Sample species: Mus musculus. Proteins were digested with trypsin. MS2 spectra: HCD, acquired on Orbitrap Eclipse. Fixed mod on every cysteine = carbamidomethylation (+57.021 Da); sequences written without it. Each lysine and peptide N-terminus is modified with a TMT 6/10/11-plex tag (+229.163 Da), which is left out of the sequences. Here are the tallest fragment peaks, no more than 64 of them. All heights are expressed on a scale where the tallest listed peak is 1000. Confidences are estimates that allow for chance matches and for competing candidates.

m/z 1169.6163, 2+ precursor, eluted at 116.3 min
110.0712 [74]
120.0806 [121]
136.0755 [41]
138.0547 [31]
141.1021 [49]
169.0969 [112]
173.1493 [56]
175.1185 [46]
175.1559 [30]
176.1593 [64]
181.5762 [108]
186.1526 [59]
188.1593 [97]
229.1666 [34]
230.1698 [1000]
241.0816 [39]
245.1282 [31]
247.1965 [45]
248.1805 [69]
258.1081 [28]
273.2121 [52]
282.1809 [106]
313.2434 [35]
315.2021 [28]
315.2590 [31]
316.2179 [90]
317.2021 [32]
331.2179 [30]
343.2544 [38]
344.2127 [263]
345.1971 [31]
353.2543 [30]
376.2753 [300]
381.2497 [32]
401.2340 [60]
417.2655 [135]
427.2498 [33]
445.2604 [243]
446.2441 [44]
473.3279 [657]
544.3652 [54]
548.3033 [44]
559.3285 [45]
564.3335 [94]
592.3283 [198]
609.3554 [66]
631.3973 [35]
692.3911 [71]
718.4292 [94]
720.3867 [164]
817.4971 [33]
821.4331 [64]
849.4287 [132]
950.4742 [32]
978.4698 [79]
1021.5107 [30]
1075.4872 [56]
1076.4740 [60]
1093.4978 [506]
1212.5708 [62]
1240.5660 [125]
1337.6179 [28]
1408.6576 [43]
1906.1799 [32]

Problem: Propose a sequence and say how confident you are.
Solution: NTFQEEDFPALVSSAPK [secure, 99%]

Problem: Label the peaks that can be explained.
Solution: Imm-F (120.0806), PA-28 internal (141.1021), PA internal (169.0969), tag ion (230.1698), FP internal (245.1282), QE internal (258.1081), PAL internal (282.1809), a1 (316.2179), b1 (344.2127), y1 (376.2753), PALV internal (381.2497), a2 (417.2655), b2-18 (427.2498), b2 (445.2604), y2 (473.3279), y3 (544.3652), a3 (564.3335), b3 (592.3283), y4 (631.3973), a4 (692.3911), y5 (718.4292), b4 (720.3867), y6 (817.4971), a5 (821.4331), b5 (849.4287), a6 (950.4742), b6 (978.4698), b7-18 (1075.4872), b7-17 (1076.4740), b7 (1093.4978), a8 (1212.5708), b8 (1240.5660), b9 (1337.6179), b10 (1408.6576)

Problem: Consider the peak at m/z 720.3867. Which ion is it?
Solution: The identity of the m/z 720.3867 peak is b4: the first 4 residues (NTFQ), charge 1+.

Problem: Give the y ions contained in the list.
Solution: y1, y2, y3, y4, y5 and y6.